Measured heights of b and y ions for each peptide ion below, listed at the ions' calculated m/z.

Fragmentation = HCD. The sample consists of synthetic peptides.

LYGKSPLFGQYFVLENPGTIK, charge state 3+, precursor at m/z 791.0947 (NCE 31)
147.113 (rel. 0.12) "y1+"
260.197 (rel. 0.09) "y2+"
277.155 (rel. 0.31) "b2+"
334.176 (rel. 0.05) "b3+"
361.245 (rel. 0.10) "y3+"
418.266 (rel. 0.06) "y4+"
436.248 (rel. 0.03) "y8++"
453.758 (rel. 0.04) "b8++"
462.271 (rel. 0.06) "b4+"
482.269 (rel. 0.03) "b9++"
485.782 (rel. 0.02) "y9++"
515.319 (rel. 1.00) "y5+"
546.298 (rel. 0.21) "b10++"
549.303 (rel. 0.15) "b5+"
559.316 (rel. 0.02) "y10++"
627.830 (rel. 0.18) "b11++"
629.362 (rel. 0.48) "y6+"
646.356 (rel. 0.05) "b6+"
701.364 (rel. 0.05) "b12++"
750.898 (rel. 0.03) "b13++"
758.404 (rel. 0.63) "y7+"
807.440 (rel. 0.01) "b14++"
871.488 (rel. 0.94) "y8+"
906.508 (rel. 0.13) "b8+"
911.991 (rel. 0.03) "y16++"
955.507 (rel. 0.02) "y17++"
963.530 (rel. 0.08) "b9+"
970.557 (rel. 0.62) "y9+"
1048.065 (rel. 0.05) "y19++"
1091.588 (rel. 0.27) "b10+"
1117.625 (rel. 0.39) "y10+"
1129.596 (rel. 0.03) "y20++"
1254.652 (rel. 0.11) "b11+"
1280.688 (rel. 0.13) "y11+"
1401.720 (rel. 0.03) "b12+"
1465.769 (rel. 0.02) "y13+"
1500.789 (rel. 0.02) "b13+"

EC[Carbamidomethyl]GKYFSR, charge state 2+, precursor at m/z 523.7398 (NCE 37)
175.119 (rel. 0.19) "y1+"
262.151 (rel. 0.18) "y2+"
286.645 (rel. 0.01) "y4++"
290.081 (rel. 0.06) "b2+"
347.102 (rel. 0.01) "b3+"
350.692 (rel. 0.05) "y5++"
379.203 (rel. 0.06) "y6++"
409.219 (rel. 0.44) "y3+"
459.219 (rel. 0.26) "y7++"
475.197 (rel. 0.01) "b4+"
572.283 (rel. 1.00) "y4+"
638.260 (rel. 0.01) "b5+"
700.378 (rel. 0.16) "y5+"
757.399 (rel. 0.65) "y6+"
785.329 (rel. 0.01) "b6+"
872.361 (rel. 0.01) "b7+"
917.430 (rel. 0.05) "y7+"

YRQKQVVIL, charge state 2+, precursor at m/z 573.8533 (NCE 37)
132.102 (rel. 0.07) "y1+"
245.186 (rel. 0.30) "y2+"
288.666 (rel. 0.04) "b4++"
320.172 (rel. 0.15) "b2+"
352.696 (rel. 0.58) "b5++"
402.230 (rel. 1.00) "b6++"
448.230 (rel. 0.12) "b3+"
451.764 (rel. 0.21) "b7++"
508.306 (rel. 0.03) "b8++"
576.325 (rel. 0.42) "b4+"
704.384 (rel. 0.54) "b5+"
803.452 (rel. 0.58) "b6+"
902.521 (rel. 0.53) "b7+"
1015.605 (rel. 0.04) "b8+"

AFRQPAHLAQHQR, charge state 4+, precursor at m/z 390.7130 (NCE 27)
175.119 (rel. 0.26) "y1+"
219.113 (rel. 0.03) "b2+"
220.622 (rel. 0.22) "y3++"
252.140 (rel. 0.20) "b4++"
284.651 (rel. 0.03) "y4++"
297.163 (rel. 0.28) "y7+++"
300.666 (rel. 0.22) "b5++"
303.178 (rel. 0.54) "y2+"
320.170 (rel. 0.19) "y5++"
336.185 (rel. 0.10) "b6++"
353.193 (rel. 0.10) "y9+++"
375.214 (rel. 0.20) "b3+"
376.712 (rel. 0.45) "y6++"
404.714 (rel. 0.34) "b7++"
440.236 (rel. 0.43) "y3+"
445.241 (rel. 1.00) "y7++"
447.913 (rel. 0.19) "y11+++"
461.256 (rel. 0.26) "b8++"
462.578 (rel. 0.02) "b12+++"
480.760 (rel. 0.13) "y8++"
496.775 (rel. 0.21) "b9++"
496.936 (rel. 0.37) "y12+++"
503.272 (rel. 0.77) "b4+"
529.286 (rel. 0.14) "y9++"
560.804 (rel. 0.18) "b10++"
568.295 (rel. 0.25) "y4+"
600.325 (rel. 0.11) "b5+"
629.334 (rel. 0.03) "b11++"
639.332 (rel. 0.72) "y5+"
671.362 (rel. 0.35) "b6+"
671.366 (rel. 0.35) "y11++"
752.416 (rel. 0.32) "y6+"
808.421 (rel. 0.05) "b7+"
889.475 (rel. 0.01) "y7+"
992.542 (rel. 0.02) "b9+"
1120.601 (rel. 0.01) "b10+"

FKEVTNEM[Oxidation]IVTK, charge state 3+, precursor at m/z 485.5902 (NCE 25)
147.113 (rel. 0.45) "y1+"
174.118 (rel. 0.01) "y3++"
230.660 (rel. 0.04) "y4++"
248.160 (rel. 0.93) "y2+"
276.171 (rel. 0.31) "b2+"
303.168 (rel. 0.16) "b5++"
304.178 (rel. 0.14) "y5++"
347.229 (rel. 0.83) "y3+"
360.190 (rel. 0.15) "b6++"
368.699 (rel. 0.13) "y6++"
405.213 (rel. 0.16) "b3+"
424.711 (rel. 0.18) "b7++"
425.721 (rel. 0.20) "y7++"
460.313 (rel. 1.00) "y4+"
476.244 (rel. 0.17) "y8++"
498.229 (rel. 0.21) "b8++"
504.282 (rel. 0.34) "b4+"
554.771 (rel. 0.05) "b9++"
590.300 (rel. 0.04) "y10++"
604.305 (rel. 0.02) "b10++"
605.329 (rel. 0.27) "b5+"
607.348 (rel. 0.87) "y5+"
654.347 (rel. 0.23) "y11++"
719.372 (rel. 0.22) "b6+"
736.391 (rel. 0.63) "y6+"
848.415 (rel. 0.14) "b7+"
850.434 (rel. 0.35) "y7+"
951.482 (rel. 0.05) "y8+"
995.450 (rel. 0.12) "b8+"
1108.534 (rel. 0.08) "b9+"